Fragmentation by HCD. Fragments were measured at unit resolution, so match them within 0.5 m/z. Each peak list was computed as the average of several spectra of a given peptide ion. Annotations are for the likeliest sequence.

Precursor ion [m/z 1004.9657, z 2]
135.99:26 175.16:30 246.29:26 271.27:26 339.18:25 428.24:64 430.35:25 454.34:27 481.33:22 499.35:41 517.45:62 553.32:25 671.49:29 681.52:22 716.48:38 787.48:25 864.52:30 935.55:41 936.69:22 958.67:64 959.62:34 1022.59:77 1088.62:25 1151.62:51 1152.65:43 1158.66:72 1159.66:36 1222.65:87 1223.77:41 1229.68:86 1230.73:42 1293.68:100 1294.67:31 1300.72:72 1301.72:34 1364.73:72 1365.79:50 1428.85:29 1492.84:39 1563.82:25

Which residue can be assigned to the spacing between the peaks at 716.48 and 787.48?
Here the gap is 71.00, a match for alanine (A) with its residue mass of 71.04.

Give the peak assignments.
175.16 -> y1; 246.29 -> y2; 428.24 -> b5-H2O; 430.35 -> y4; 499.35 -> b6-H2O; 517.45 -> y5; 716.48 -> b8; 787.48 -> b9; 864.52 -> y8; 935.55 -> y9; 936.69 -> y9 M+1; 1022.59 -> y10; 1151.62 -> y11; 1152.65 -> y11 M+1; 1222.65 -> y12; 1223.77 -> y12 M+1; 1293.68 -> y13; 1294.67 -> y13 M+1; 1364.73 -> y14; 1365.79 -> y14 M+1; 1492.84 -> y15; 1563.82 -> y16

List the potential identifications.
DATSAAQAAAESAEM(ox)ASIAAR
Confidence in the match: 0.99
Competing matches: none